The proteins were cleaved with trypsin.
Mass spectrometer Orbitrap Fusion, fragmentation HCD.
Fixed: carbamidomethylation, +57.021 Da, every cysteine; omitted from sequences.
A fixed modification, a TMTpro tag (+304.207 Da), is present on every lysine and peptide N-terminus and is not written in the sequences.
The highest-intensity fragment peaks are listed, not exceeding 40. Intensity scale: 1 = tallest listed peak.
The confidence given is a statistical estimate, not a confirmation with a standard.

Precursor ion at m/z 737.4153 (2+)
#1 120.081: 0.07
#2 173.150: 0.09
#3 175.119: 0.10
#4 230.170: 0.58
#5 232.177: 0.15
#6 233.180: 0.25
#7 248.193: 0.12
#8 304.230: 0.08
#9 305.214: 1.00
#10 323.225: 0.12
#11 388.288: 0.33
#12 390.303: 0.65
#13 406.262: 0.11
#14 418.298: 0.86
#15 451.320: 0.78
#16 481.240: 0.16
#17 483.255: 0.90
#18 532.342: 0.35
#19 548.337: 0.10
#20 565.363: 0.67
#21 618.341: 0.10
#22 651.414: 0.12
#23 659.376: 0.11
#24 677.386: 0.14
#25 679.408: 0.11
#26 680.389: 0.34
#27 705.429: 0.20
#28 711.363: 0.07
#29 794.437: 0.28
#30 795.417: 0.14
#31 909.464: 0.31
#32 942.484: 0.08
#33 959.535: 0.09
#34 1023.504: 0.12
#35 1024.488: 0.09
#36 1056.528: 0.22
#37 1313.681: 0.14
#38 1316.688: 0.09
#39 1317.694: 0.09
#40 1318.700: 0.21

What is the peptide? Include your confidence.
INFDDNK, high, 99%

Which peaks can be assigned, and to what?
F immonium 120.081
cleaved tag 305.214
a1 390.303
b1 418.298
y1 451.320
b2 532.342
y2-NH3 548.337
y2 565.363
a3 651.414
b3 679.408
y3 680.389
b4 794.437
y4 795.417
b5 909.464
y5 942.484
b6 1023.504
y6 1056.528

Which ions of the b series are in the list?
b1, b2, b3, b4, b5 and b6.

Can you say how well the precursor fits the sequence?
With a calculated m/z of 737.4133, the error comes to +2.7 ppm.